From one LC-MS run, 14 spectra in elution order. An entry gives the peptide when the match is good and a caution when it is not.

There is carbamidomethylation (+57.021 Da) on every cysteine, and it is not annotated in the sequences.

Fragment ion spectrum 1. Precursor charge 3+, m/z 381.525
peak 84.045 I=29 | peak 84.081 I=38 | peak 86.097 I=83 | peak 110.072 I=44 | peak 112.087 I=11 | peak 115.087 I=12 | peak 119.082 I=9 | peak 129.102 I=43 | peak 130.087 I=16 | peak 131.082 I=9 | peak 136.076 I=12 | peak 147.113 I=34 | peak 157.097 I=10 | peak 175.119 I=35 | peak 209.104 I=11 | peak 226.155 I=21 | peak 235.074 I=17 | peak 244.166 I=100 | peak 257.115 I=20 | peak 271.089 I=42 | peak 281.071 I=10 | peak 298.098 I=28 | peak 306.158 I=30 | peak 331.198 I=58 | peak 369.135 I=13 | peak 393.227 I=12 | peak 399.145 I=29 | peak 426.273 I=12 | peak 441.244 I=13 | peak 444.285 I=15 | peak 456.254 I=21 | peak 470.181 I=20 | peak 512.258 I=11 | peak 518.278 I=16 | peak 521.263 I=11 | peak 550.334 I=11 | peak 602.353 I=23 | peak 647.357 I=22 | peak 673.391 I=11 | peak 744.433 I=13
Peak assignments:
147.11: y1
244.17: y2
331.20: y3
444.29: y4
602.35: y6
673.39: y7
744.43: y8
441.24: y9^2
521.26: y10^2
399.15: b3
470.18: b4
129.10: y1-H2O
130.09: y1-NH3
226.16: y2-H2O
157.10: y3-H2O^2
426.27: y4-H2O
512.26: y10-H2O^2
209.10: int HA
298.10: int CH
369.14: int CHA
84.08: Imm-K-NH3
86.10: Imm-L/I
110.07: Imm-H
Putative IDs:
1) TCHAAGTLSPK (prob. 99%)
Share of listed intensity explained: 67%; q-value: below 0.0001; Order taken from the database: G6-T7

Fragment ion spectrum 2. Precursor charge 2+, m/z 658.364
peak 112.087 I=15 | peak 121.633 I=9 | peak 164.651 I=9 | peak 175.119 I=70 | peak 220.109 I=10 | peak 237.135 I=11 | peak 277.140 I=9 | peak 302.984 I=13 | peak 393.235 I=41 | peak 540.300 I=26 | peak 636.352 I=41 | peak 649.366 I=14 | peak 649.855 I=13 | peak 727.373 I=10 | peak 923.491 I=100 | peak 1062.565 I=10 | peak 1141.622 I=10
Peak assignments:
175.12: y1
727.37: y7
923.49: y9
540.30: y10^2
237.14: b2
393.24: b3
1141.62: b11
1062.57: y10-NH3
649.37: precursor-H2O^2
649.86: precursor-NH3^2
112.09: Imm-R-NH3
Putative IDs:
1) VHRPVPTPAGER (prob. 90%)
Share of listed intensity explained: 78%; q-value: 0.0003; Order taken from the database: V1-H2, P4-V5, P6-E11

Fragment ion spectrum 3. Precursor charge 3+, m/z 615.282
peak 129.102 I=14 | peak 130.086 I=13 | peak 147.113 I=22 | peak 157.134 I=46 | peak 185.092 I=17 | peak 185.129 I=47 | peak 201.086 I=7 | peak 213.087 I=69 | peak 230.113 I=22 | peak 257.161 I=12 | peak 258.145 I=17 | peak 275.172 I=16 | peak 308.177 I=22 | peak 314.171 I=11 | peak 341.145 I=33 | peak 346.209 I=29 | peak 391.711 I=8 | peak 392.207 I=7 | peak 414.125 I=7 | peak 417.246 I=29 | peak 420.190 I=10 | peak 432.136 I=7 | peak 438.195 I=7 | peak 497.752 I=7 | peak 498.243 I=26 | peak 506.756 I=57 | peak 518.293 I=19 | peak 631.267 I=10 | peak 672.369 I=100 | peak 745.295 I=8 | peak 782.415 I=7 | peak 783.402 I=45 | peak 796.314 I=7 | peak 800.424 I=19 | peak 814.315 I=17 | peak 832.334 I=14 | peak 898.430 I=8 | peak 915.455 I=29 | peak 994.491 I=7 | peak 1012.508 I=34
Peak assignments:
147.11: y1
275.17: y2
346.21: y3
417.25: y4
518.29: y5
308.18: y6^2
672.37: y7
800.42: y8
915.46: y9
1012.51: y10
506.76: y10^2
185.13: b2
314.17: b3
745.30: b8
832.33: b9
129.10: y1-H2O
130.09: y1-NH3
257.16: y2-H2O
258.15: y2-NH3
782.42: y8-H2O
783.40: y8-NH3
391.71: y8-H2O^2
392.21: y8-NH3^2
898.43: y9-NH3
994.49: y10-H2O
497.75: y10-H2O^2
498.24: y10-NH3^2
814.32: b9-H2O
157.13: a2
185.09: int SP
201.09: int AE
213.09: int PD
341.15: int PDQ
Putative IDs:
1) LAESDDGGSPDQGPTAAQK (prob. 99%)
Share of listed intensity explained: 92%; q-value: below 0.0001; Order taken from the database: L1-A2, S4-G8

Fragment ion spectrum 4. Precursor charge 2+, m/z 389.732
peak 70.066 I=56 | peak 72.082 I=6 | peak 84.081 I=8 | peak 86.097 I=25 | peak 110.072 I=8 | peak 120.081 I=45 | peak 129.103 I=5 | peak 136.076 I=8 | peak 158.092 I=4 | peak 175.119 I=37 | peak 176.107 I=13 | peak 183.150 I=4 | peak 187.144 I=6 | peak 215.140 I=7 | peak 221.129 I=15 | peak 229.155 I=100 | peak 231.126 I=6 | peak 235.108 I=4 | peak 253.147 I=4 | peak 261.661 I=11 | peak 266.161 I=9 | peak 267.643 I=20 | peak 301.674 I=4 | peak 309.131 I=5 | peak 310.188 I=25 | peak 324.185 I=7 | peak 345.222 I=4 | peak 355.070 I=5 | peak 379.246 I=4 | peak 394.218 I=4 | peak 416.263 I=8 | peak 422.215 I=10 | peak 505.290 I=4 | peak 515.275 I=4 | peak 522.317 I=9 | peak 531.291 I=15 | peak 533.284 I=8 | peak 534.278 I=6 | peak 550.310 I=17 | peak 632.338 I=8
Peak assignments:
229.16: y2
266.16: b2
550.31: b5
324.19: b6^2
533.28: b5-NH3
522.32: a5
309.13: int HGN
422.22: int HGNI
70.07: Imm-P
84.08: Imm-K-NH3
86.10: Imm-L/I
110.07: Imm-H
Putative IDs:
1) KHGNIPL (prob. 75%)

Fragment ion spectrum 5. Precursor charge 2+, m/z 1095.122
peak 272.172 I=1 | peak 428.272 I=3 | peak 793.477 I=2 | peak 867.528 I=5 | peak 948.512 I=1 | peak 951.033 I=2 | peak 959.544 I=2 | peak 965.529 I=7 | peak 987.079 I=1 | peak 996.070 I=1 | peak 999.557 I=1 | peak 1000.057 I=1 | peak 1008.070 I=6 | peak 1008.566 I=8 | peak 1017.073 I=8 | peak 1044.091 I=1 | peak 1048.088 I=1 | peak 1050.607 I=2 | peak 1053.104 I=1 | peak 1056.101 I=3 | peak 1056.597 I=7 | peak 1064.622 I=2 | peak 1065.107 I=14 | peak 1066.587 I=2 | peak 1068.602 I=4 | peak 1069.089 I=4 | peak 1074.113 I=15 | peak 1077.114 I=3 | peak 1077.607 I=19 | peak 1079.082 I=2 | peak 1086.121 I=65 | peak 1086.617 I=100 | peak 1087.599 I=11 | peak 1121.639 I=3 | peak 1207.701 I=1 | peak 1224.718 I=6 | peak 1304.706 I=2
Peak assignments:
272.17: y2
428.27: y3
1068.60: y9
1224.72: y10
793.48: b7
965.53: b9
1121.64: b10
959.54: b17^2
1008.07: b18^2
1050.61: y9-H2O
1207.70: y10-NH3
987.08: y17-NH3^2
948.51: b9-NH3
951.03: b17-NH3^2
999.56: b18-NH3^2
1086.12: precursor-H2O^2
1086.62: precursor-NH3^2
1000.06: b18-NH3^2 M+1
1008.57: b18^2 M+1
Putative IDs:
1) AQRPALRGDREVLVAERPR (prob. 90%)
Share of listed intensity explained: 68%; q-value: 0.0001; Order taken from the database: A1-R7, G8-D9, E11-E16

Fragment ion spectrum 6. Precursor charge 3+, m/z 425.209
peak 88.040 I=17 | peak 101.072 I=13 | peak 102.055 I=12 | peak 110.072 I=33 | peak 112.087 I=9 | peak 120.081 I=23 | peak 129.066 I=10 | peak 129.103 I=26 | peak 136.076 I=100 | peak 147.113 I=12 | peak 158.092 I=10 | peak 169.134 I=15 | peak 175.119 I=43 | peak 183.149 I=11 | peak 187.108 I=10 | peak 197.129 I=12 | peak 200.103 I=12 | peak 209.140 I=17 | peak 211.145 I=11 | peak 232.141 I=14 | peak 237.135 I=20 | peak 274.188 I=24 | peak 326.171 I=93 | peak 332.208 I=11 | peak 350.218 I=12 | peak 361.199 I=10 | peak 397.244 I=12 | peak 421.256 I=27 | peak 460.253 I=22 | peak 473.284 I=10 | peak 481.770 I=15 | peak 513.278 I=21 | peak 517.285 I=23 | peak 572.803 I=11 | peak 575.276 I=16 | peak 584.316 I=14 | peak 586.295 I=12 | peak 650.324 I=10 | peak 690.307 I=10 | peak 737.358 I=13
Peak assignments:
175.12: y1
274.19: y2
460.25: y4
575.28: y5
690.31: y6
237.14: b2
350.22: b3
421.26: b4
584.32: b5
158.09: y1-NH3
332.21: b3-H2O
209.14: a2
88.04: Imm-D
102.06: Imm-E
110.07: Imm-H
112.09: Imm-R-NH3
136.08: Imm-Y
Putative IDs:
1) HVIAYDDGEVR (prob. 99%)
Share of listed intensity explained: 50%; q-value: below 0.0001; Order taken from the database: H1-V2, G8-E9

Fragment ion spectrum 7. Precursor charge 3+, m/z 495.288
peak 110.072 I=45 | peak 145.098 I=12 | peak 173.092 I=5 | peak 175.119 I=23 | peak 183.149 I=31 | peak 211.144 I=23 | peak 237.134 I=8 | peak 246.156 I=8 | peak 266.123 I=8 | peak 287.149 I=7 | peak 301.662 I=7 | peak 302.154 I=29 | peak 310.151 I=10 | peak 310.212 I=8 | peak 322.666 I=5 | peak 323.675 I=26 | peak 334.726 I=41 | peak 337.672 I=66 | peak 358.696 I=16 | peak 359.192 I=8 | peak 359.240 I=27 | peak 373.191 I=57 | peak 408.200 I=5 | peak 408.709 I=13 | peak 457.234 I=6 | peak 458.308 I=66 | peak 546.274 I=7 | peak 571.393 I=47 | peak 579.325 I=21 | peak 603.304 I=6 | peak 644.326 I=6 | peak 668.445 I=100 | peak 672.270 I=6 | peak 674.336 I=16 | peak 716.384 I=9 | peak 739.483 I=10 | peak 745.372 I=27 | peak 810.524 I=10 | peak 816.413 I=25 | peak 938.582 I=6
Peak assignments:
175.12: y1
246.16: y2
359.24: y3
458.31: y4
571.39: y5
668.45: y6
334.73: y6^2
739.48: y7
810.52: y8
938.58: y10
173.09: b2
310.15: b3
546.27: b5
603.30: b6
302.15: b6^2
674.34: b7
337.67: b7^2
745.37: b8
373.19: b8^2
816.41: b9
408.71: b9^2
457.23: b10^2
145.10: a2
183.15: int PL-CO
211.14: int PL
237.13: int HV
266.12: int HGA
310.21: int PLV
110.07: Imm-H
Putative IDs:
1) TAHVHGAAAPLVLAR (prob. 99%)
Share of listed intensity explained: 86%; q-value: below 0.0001; Order taken from the database: T1-A2, V4-H5

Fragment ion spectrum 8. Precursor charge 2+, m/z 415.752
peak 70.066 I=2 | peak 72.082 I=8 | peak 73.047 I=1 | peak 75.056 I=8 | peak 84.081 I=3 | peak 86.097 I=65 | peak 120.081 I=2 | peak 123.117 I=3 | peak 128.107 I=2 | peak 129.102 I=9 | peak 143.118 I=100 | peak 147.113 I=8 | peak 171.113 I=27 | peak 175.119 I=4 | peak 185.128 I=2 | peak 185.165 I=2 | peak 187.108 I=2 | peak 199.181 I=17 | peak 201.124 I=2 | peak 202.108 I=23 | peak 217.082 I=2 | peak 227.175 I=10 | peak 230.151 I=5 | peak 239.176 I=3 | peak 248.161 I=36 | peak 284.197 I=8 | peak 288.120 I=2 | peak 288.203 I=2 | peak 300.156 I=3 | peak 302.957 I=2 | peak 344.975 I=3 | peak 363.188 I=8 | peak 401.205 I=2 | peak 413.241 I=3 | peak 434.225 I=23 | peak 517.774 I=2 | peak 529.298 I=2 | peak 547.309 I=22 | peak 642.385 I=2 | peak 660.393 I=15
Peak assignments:
147.11: y1
248.16: y2
363.19: y3
434.23: y4
547.31: y5
660.39: y6
171.11: b2
284.20: b3
129.10: y1-H2O
230.15: y2-H2O
529.30: y5-H2O
642.39: y6-H2O
143.12: a2
185.13: int LA
199.18: int IL-CO
217.08: int DT
227.18: int IL
288.12: int ADT
300.16: int LAD
401.21: int LADT
413.24: int LLAD
84.08: Imm-K-NH3
86.10: Imm-L/I
Putative IDs:
1) GILLADTK (prob. 99%)
Share of listed intensity explained: 84%; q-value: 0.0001; Order taken from the database: G1-I2

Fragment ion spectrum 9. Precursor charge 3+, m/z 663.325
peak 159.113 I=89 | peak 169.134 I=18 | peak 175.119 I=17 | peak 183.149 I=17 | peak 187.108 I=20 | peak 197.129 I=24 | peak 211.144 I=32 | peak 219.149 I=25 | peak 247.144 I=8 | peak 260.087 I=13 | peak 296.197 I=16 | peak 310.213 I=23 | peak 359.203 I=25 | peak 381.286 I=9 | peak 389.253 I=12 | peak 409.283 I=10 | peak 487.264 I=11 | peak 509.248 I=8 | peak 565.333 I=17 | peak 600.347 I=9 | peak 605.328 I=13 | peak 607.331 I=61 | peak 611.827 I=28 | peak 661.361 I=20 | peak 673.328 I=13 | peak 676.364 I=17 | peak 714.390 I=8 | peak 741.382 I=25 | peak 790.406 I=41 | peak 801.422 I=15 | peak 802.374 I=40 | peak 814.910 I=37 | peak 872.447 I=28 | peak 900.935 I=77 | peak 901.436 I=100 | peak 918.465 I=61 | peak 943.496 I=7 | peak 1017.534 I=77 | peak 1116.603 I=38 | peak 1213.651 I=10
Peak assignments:
175.12: y1
359.20: y3
487.26: y4
600.35: y5
714.39: y6
801.42: y7
943.50: y9
260.09: b3
Putative IDs:
1) SDGLFQHM[Oxidation]LAASNLQPSR (prob. 90%)
2) SVGDFCVGVAAFPDRHPR via the M+1 peak (prob. 5%)
The fragments do not clearly separate these candidates.
Share of listed intensity explained: 9%; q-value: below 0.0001; Order taken from the database: S1-G3, L4-L9, P16-S17
Further peaks fit a co-eluting peptide: LPVVQNATDLTR, 2+, precursor 663.87. Ions: b2 211.14, b3 310.21, y3 389.25, b4 409.28, y5 605.33, y6 676.36, y7 790.41, y8 918.47, y9 1017.53, y10 1116.60, y11 1213.65

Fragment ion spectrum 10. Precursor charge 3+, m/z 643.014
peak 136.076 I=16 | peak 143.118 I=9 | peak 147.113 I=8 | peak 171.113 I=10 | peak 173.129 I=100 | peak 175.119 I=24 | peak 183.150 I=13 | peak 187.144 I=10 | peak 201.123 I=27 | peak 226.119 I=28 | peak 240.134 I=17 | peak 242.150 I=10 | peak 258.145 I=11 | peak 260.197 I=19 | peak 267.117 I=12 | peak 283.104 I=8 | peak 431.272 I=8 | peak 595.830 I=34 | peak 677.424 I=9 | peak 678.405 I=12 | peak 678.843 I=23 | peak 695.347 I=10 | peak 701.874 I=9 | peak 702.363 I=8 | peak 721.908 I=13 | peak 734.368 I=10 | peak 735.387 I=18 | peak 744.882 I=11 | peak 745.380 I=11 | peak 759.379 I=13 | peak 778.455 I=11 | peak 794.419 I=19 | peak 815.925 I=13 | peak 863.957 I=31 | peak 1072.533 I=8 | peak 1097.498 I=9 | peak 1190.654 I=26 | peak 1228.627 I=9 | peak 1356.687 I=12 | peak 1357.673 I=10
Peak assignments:
147.11: y1
260.20: y2
1072.53: y8
1228.63: y10
1356.69: y12
678.84: y12^2
735.39: y13^2
863.96: y16^2
201.12: b2
258.15: b3
240.13: b3-H2O
173.13: a2
143.12: int IG-CO
171.11: int IG
242.15: int IGA
Putative IDs:
1) TVGSLIGAGVCHRFPDLK (prob. 90%)
Share of listed intensity explained: 47%; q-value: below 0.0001; Order taken from the database: T1-V2, S4-L5, G7-A8, G9-V10, C11-D16

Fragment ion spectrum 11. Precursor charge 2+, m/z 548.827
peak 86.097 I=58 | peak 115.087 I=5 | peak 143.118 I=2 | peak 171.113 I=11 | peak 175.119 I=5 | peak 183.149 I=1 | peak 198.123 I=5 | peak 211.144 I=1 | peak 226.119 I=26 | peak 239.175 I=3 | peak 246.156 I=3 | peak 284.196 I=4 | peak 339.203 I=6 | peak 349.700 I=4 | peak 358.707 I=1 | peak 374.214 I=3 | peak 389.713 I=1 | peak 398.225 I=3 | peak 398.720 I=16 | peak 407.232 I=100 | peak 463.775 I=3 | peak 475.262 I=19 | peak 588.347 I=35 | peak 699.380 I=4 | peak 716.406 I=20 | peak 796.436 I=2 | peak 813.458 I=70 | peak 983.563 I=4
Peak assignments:
175.12: y1
246.16: y2
374.21: y3
475.26: y4
588.35: y5
716.41: y6
358.71: y6^2
813.46: y7
407.23: y7^2
463.78: y8^2
983.56: y9
171.11: b2
284.20: b3
699.38: y6-NH3
349.70: y6-H2O^2
796.44: y7-NH3
398.23: y7-H2O^2
398.72: y7-NH3^2
143.12: a2
183.15: int LP-CO
198.12: int PQ-CO
211.14: int LP
226.12: int PQ
339.20: int LPQ
86.10: Imm-L/I
Putative IDs:
1) LGLPQLTQAR (prob. 99%)
Share of listed intensity explained: 98%; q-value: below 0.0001; Order taken from the database: none

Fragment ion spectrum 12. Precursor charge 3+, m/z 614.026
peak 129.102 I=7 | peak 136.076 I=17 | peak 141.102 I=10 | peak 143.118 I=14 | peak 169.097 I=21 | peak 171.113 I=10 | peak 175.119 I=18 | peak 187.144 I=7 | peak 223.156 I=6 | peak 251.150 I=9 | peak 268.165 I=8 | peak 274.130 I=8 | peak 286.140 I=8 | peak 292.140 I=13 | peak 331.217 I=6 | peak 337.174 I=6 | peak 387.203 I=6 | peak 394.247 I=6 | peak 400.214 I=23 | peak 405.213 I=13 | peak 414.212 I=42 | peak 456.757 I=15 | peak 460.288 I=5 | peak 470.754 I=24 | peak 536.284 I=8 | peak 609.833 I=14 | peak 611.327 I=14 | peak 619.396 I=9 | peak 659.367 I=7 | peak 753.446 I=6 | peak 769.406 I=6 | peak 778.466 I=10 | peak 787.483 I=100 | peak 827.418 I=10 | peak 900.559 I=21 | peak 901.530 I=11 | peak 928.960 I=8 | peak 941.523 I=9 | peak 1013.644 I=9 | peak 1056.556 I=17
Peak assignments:
175.12: y1
619.40: y5
787.48: y7
394.25: y7^2
900.56: y8
1013.64: y9
292.14: b3
827.42: b8
414.21: b8^2
470.75: b9^2
274.13: b3-H2O
141.10: int PA-CO
169.10: int PA
223.16: int HL-CO
251.15: int HL
286.14: int PST
387.20: int PAFA
536.28: int PSTHL
Putative IDs:
1) GPHLPSTHLIPAFALLR (prob. 90%)
Share of listed intensity explained: 59%; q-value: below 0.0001; Order taken from the database: G1-H3, L4-H8, P11-A12, F13-L16

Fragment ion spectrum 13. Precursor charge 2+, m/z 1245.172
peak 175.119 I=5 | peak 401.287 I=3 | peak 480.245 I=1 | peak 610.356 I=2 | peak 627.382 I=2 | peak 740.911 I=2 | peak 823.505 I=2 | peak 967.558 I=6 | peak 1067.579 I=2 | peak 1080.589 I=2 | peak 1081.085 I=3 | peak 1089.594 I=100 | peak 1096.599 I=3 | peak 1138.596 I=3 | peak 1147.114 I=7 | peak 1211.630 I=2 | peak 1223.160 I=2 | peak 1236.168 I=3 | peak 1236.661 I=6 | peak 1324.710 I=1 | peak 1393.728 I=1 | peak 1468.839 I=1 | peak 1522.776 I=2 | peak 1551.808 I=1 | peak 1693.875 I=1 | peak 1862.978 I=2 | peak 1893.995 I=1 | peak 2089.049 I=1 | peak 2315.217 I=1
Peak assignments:
175.12: y1
401.29: y3
627.38: y5
823.51: y7
967.56: y9
1096.60: y10
1324.71: y12
740.91: y13^2
1089.59: y20^2
1147.11: y21^2
480.25: b5
1393.73: b13
1522.78: b14
2089.05: b20
2315.22: b22
610.36: y5-NH3
1693.88: y15-NH3
1894.00: y17-NH3
1080.59: y20-H2O^2
1081.09: y20-NH3^2
1138.60: y21-NH3^2
1236.17: precursor-H2O^2
1236.66: precursor-NH3^2
Putative IDs:
1) VPDPAVTVTERVEEGSPVPELLR (prob. 99%)
Share of listed intensity explained: 94%; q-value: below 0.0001; Order taken from the database: V1-P2, P4-A5, V6-E10, V12-E13, G15-S16, P17-V18, P19-E20

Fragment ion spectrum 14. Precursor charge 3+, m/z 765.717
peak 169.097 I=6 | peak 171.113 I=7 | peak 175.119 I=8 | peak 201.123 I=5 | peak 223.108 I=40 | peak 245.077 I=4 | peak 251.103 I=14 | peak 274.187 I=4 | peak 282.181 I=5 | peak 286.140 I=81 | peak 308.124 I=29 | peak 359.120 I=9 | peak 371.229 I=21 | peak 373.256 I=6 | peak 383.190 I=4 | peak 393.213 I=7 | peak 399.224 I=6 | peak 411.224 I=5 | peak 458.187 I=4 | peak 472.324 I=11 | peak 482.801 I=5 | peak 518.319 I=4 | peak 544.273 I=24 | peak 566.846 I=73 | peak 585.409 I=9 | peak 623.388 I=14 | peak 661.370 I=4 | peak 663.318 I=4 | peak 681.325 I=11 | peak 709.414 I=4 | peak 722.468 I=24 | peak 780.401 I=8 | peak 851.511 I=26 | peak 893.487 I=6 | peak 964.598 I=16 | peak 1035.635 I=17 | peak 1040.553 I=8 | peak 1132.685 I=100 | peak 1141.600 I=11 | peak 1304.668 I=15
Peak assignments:
544.27: y5
780.40: y7
893.49: y8
1040.55: y9
1141.60: y10
1304.67: y11
251.10: b2
308.12: b3
663.32: y6-H2O
223.11: a2
359.12: int DEN
399.22: int GLLD
458.19: int DENV
Putative IDs:
1) SYGLLDENVYTFIVHPDANK (prob. 90%)
Share of listed intensity explained: 27%; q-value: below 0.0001; Order taken from the database: S1-Y2, L4-V9, V14-H15, P16-K20

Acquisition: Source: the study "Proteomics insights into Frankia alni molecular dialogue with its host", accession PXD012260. The sample was prepared from Frankia alni ACN14a. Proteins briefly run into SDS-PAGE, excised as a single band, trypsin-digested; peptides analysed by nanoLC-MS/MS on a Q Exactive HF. The digestion used trypsin.